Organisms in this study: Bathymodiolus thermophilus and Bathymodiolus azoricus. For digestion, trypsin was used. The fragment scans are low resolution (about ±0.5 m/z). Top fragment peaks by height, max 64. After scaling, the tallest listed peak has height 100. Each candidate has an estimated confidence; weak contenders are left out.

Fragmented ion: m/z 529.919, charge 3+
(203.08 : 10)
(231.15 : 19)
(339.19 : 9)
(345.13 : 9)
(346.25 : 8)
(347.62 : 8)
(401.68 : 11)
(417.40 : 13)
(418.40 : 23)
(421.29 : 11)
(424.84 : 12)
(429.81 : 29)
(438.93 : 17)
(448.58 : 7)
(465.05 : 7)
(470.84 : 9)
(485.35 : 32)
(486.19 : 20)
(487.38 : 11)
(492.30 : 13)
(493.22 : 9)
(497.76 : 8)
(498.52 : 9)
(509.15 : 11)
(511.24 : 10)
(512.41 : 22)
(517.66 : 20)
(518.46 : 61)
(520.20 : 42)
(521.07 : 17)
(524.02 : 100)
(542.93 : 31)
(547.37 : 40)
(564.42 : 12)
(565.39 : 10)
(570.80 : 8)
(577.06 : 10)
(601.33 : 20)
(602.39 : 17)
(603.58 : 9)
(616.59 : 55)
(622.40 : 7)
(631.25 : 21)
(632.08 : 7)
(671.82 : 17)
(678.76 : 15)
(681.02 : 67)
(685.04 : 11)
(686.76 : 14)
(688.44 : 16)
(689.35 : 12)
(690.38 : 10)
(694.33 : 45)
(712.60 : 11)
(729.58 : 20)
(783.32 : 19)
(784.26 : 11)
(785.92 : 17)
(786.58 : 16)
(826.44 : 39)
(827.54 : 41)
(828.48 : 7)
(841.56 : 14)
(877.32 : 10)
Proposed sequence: QVEFDKFFENER, 0.99
Elemental formula: C72H102N18O23
Calculated mass: 1586.7365 Da
Explained intensity: 36%
Bonds covered: 8 of 11
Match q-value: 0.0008
Measured neutral mass: 1586.735 Da
Residues the ladder does not order: Q1-V2, N10-R12
Fragment assignments:
mz,ion
418.40,y3
547.37,y4
694.33,y5
347.62,y5++
841.56,y6
421.29,y6++
485.35,y7++
542.93,y8++
616.59,y9++
681.02,y10++
601.33,b5-H2O
524.02,precursor-H2O+++